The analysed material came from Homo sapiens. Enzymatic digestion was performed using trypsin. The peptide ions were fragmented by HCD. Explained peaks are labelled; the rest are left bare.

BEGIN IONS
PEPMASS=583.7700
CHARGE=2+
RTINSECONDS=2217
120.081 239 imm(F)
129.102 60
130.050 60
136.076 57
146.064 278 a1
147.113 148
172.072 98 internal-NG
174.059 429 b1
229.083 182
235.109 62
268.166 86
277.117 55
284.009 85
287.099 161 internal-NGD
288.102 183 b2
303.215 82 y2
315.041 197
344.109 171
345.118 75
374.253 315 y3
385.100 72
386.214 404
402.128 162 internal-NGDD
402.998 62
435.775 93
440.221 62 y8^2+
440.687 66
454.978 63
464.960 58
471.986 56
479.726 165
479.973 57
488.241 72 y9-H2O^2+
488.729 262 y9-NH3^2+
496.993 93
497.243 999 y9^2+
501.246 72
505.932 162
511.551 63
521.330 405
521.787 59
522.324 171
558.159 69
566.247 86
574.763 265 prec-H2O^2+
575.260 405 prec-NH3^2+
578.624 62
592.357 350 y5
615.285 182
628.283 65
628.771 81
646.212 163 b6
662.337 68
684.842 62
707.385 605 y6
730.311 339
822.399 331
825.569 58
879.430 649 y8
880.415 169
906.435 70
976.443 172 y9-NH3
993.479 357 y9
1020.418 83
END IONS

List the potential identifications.
[Acetyl]-MNGDDAFAKR
Estimated probability: 0.99

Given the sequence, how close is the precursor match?
Expected m/z 583.7666; deviation +5.9 ppm.